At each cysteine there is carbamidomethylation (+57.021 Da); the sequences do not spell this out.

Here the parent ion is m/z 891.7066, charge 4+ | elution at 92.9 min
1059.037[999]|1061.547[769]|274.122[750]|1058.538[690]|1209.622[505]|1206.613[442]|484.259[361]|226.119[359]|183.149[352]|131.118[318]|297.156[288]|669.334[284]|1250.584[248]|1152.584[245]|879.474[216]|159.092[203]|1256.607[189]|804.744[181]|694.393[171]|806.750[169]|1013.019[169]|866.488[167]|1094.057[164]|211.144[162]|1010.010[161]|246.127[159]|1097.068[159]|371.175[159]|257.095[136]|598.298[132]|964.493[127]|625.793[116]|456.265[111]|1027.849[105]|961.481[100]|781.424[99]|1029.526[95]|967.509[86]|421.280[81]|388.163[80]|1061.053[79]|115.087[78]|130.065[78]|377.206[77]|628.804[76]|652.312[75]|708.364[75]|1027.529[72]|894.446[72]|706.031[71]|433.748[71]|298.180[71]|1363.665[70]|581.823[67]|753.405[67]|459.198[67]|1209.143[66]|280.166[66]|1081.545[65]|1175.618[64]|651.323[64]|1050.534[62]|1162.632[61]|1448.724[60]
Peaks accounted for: 1250.58: y10 | 625.79: y10^2 | 1363.67: y11 +L | 961.48: y17^2 | 1010.01: y18^2 +P | 1058.54: y19^2 +P | 706.03: y19^3 | 1094.06: y20^2 +A | 1206.61: y22^2 +PQ | 804.74: y22^3 | 1027.53: y28^3 | 274.12: b2 +LC | 371.18: b3 +P | 484.26: b4 +I | 694.39: b6 +PI | 781.42: b7 +S | 967.51: b8 +W | 1081.55: b9 +N | 1152.58: b10 +A | 1448.72: b13 +PQA | 246.13: a2 | 456.27: a4 | 297.16: int(APQ) | 388.16: int(SWN) | 421.28: int(PIPI) | 459.20: int(SWNA) | 598.30: int(PISWN) | 669.33: int(PISWNA) | 159.09: imm W | 1059.04: y19^2+i
Proposed sequence: LCPIPISWNAPQAPPGPGPHLLPSNECVELFR, very likely
Modified residues: only the fixed ones
Elemental formula: C162H247N43O44S2
Precursor mass error: +3.3 ppm
Explained intensity: 56%
Backbone bonds with an ion: 14 of 31
Organism: Homo sapiens
Neutral mass: 3562.797 Da
Order not shown by the fragments: L1-C2, P5-I6, P11-Q12, G16-L21, P23-R32

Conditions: The sample was sourced from Homo sapiens. Recorded for this sample: extract: whole proteome; method: triplex SILAC (light/medium/heavy), basic reversed-phase fractionation, Q Exactive; silac mix: light DMSO, medium lenalidomide 1 uM, heavy lenalidomide 10 uM; fraction: 03. Digestion was done with trypsin. The data were collected using HCD fragmentation.